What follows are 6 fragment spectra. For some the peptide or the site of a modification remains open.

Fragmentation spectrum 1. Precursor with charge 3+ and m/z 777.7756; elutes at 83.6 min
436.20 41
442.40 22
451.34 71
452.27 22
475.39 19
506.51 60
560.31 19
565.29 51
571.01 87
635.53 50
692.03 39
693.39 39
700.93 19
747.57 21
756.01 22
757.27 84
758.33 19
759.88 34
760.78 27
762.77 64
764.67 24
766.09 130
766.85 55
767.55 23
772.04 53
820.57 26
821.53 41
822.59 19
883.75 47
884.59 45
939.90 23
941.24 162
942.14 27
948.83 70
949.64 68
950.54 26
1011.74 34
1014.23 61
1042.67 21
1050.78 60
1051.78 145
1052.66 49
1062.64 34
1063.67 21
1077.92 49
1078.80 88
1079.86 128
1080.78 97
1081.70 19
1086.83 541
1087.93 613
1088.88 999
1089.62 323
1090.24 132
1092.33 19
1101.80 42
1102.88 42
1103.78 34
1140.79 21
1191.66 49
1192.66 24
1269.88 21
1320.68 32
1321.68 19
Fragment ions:
y1 +K(tmtpro)	451.34
y2 +K(tmtpro)	883.75
y3 +Q	1011.74
y4 +E	1140.79
y4(2+)	571.01
y5 +E	1269.88
y5(2+)	635.53
y6(2+) +L	692.03
y7(2+) +Q	756.01
b1 +(tmtpro)-M	436.20
b2 +E	565.29
b3 +Q	693.39
b4 +Q	821.53
b6 +QL	1062.64
b7 +E	1191.66
b8 +E	1320.68
b10(2+) +QK(tmtpro)	941.24
y1 isotope	452.27
b4 isotope	822.59
b6 isotope	1063.67
b7 isotope	1192.66
b8 isotope	1321.68
Peptide matches: {"(tmtpro)-MEQQQLEEQK(tmtpro)K(tmtpro)": "99%"}
Elemental formula: C82[13C]21H174N20[15N]6O31S | Calculated mass: 2330.3086 Da | Backbone bonds with an ion: 10 of 10

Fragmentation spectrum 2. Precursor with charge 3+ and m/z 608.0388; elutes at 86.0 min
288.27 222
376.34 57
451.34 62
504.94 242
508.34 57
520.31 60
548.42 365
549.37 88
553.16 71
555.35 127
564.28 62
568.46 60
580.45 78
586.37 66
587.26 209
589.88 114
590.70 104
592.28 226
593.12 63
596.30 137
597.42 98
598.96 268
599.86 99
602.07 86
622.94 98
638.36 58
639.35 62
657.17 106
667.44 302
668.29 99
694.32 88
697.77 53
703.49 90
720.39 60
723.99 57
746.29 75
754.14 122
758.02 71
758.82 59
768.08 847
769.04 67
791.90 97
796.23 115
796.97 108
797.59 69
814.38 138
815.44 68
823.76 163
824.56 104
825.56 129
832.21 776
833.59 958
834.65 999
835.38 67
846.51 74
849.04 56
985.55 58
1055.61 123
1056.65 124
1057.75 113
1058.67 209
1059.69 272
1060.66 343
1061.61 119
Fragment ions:
y2 +LR	288.27
y8	814.38
y10(2+) +SK(tmtpro)	667.44
y11(2+) +L	723.99
b1 +(tmtpro)-A	376.34
b4(2+) +LSK(tmtpro)	504.94
b9(2+)	703.49
b10(2+) +E	768.08
a3	548.42
precursor-18(3+)	602.07
y8 isotope	815.44
Peptide matches: {"(tmtpro)-ALSK(tmtpro)PGTAAELR": "99%"}
Elemental formula: C68[13C]14H142N18[15N]4O23 | Calculated mass: 1821.0969 Da | Backbone bonds with an ion: 5 of 11

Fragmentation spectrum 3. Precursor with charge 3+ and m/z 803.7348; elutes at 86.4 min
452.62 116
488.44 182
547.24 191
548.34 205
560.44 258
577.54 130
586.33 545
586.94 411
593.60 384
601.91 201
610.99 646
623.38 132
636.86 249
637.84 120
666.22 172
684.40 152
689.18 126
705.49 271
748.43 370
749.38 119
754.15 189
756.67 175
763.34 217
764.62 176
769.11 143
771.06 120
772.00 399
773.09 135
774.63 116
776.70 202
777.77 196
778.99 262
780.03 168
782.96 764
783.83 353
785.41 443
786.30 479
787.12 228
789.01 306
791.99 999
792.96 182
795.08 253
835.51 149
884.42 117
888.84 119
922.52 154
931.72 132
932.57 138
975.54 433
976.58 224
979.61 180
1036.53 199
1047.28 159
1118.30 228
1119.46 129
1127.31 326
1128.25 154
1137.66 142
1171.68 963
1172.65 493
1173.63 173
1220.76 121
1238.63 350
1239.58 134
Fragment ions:
y5	547.24
y6 +H	684.40
y9 +GSF	975.54
y11 +PV	1171.68
y11(2+)	586.33
y12(2+) +T	636.86
b5	748.43
b6 +S	835.51
b7 +S	922.52
b8 +G	979.61
b9 +G	1036.53
b10 +T	1137.66
b11 +T	1238.63
b19(2+)	1047.28
b21(2+) +AA	1118.30
b5 isotope	749.38
y9 isotope	976.58
y11 isotope	1172.65
b11 isotope	1239.58
Peptide matches: {"(tmtpro)-SLGGESSGGTTPVGSFHTEAAR": "99%"}
Elemental formula: C95[13C]7H162N28[15N]2O37 | Calculated mass: 2408.1893 Da | Backbone bonds with an ion: 12 of 21

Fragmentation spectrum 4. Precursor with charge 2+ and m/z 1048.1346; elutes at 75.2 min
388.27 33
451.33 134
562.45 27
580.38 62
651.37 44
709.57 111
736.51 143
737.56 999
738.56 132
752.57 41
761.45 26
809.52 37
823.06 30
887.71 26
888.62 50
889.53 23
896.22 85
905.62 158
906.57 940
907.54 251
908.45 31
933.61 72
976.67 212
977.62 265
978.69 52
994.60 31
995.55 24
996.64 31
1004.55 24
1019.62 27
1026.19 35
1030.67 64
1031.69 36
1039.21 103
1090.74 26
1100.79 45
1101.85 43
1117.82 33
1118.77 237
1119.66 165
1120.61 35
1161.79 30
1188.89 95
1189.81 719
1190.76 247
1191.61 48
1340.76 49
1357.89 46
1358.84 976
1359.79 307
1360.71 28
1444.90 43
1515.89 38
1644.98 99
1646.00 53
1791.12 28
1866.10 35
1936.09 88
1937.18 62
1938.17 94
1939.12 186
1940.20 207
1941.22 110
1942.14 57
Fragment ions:
y1 +K(tmtpro)	451.33
y2 +E	580.38
y3 +A	651.37
y4 +T	752.57
y5 +G	809.52
y6 +P	906.57
y7 +A	977.62
y9 +AA	1119.66
y10 +A	1190.76
y12 +PA	1358.84
b1 +(tmtpro)-K(tmtpro)	737.56
b3 +PA	905.62
b4 +A	976.67
b6 +AA	1118.77
b7 +A	1189.81
b10 +PGT	1444.90
b11 +A	1515.89
b12 +E	1644.98
b12(2+)	823.06
y2-18	562.45
y12-18	1340.76
b3-18	887.71
b6-18	1100.79
a1	709.57
a6	1090.74
a7	1161.79
precursor-18(2+)	1039.21
b1 isotope	738.56
y6 isotope	907.54
y7 isotope	978.69
y9 isotope	1120.61
y10 isotope	1191.61
y12 isotope	1359.79
b12 isotope	1646.00
Peptide matches: {"(tmtpro)-K(tmtpro)PAAAAAPGTAEK(tmtpro)": "99%"}
Elemental formula: C75[13C]21H162N18[15N]6O26 | Calculated mass: 2094.2619 Da | Backbone bonds with an ion: 10 of 12

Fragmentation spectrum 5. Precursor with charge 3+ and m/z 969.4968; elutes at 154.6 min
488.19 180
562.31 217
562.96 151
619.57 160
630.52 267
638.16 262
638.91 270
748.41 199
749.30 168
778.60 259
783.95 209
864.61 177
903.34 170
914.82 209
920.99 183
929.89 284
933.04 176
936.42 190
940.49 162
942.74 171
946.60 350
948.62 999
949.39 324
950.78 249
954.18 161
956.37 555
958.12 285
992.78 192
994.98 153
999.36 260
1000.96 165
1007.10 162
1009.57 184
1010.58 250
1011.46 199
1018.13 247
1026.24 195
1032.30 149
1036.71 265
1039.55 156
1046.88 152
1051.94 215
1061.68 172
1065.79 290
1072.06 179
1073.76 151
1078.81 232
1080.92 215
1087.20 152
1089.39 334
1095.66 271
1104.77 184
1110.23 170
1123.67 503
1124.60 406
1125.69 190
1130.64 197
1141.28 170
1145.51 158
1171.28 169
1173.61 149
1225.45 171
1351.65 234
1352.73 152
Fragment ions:
y5	748.41
y7 +M(ox)D	1010.58
y10 +DIL	1351.65
y15(2+)	958.12
y17(2+) +SQ	1065.79
b3 +(tmtpro)-VLL	630.52
b5 +FS	864.61
b11(2+)	778.60
b7 or y8	1123.67
y7 isotope	1011.46
y10 isotope	1352.73
Peptide matches: {"(tmtpro)-VLLFSQMTSMLDILM(ox)DYC(cam)HLR": "80%", "(tmtpro)-VLLFSQMTSM(ox)LDILMDYC(cam)HLR": "5%"}

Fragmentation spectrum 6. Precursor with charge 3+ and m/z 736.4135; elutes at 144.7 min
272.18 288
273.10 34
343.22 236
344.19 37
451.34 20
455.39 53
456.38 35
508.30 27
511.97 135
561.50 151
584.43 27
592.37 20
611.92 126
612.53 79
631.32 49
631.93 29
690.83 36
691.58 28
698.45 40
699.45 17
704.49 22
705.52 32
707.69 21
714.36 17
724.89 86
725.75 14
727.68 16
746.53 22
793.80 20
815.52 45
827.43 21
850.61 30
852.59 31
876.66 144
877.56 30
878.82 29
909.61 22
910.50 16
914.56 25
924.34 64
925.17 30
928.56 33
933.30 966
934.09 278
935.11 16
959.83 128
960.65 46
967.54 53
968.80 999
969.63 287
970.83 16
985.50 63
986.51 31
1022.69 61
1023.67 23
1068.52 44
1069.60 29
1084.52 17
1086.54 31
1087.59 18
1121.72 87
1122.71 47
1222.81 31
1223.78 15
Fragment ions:
y2 +PR	272.18
y3 +A	343.22
y6 +NQL	698.45
y7 +E	827.43
y8 +T	928.56
y9 +G	985.50
y10 +T	1086.54
b3 +(tmtpro)-TSV	592.37
b4 +L	705.52
b5 +F	852.59
b6 +G	909.61
b7 +L	1022.69
b7(2+)	511.97
b8 +V	1121.72
b8(2+)	561.50
b9 +T	1222.81
b9(2+)	611.92
b14(2+)	876.66
b15(2+) +L	933.30
b16(2+) +A	968.80
y9-18	967.54
y10-18	1068.52
b12-18(2+)	746.53
b16-18(2+)	959.83
y6 isotope	699.45
y9 isotope	986.51
b7 isotope	1023.67
y10-18 isotope	1069.60
y10 isotope	1087.59
b8 isotope	1122.71
b9 isotope	1223.78
Peptide matches: {"(tmtpro)-TSVLFGLVTGTENQLAPR": "99%"}
Elemental formula: C92[13C]7H164N24[15N]2O30 | Calculated mass: 2206.2282 Da | Backbone bonds with an ion: 13 of 17

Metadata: Taxonomy: Homo sapiens. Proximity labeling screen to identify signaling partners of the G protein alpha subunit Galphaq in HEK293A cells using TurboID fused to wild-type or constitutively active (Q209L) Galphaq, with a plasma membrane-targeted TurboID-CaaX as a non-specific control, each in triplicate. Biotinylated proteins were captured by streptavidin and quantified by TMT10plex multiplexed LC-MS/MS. The sample: strain: HEK293A; material: cells; extract: streptavidin pulldown of biotinylated proteins; multiplexed conditions: Galphaq(Q209L)-TurboID, Galphaq(wild type)-TurboID, TurboID-CaaX control. The proteins had been digested by trypsin. Peptides were fragmented with CID and the spectra were recorded on Orbitrap Fusion. Fragments were measured at unit resolution, so match them within 0.5 m/z.